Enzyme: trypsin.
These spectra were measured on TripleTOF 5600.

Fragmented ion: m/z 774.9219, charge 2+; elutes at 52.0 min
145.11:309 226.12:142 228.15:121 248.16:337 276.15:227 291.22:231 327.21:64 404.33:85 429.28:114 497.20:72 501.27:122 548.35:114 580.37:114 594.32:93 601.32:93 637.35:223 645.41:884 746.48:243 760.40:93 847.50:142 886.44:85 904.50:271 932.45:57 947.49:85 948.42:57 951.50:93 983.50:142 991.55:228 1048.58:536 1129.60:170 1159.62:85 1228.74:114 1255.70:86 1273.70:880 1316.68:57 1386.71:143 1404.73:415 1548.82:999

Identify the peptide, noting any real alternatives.
[+144.1021]-MPQGSGTTPSGLK[+144.1021], 99%

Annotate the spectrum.
291.22 y_1, 548.35 y_4, 645.41 y_5, 847.50 y_7, 991.55 y_9, 1048.58 y_10, 1273.70 y_12, 637.35 y_12^2, 276.15 b_1, 501.27 b_3, 1159.62 y_11-NH3, 1255.70 y_12-H2O, 886.44 b_8-H2O, 983.50 b_9-H2O, 248.16 a_1

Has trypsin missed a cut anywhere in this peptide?
No missed sites.

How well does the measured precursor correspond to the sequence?
By calculation the m/z is 774.9183, which means an error of +4.6 ppm.

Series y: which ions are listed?
y1, y4, y5, y7, y9, y10 and y12.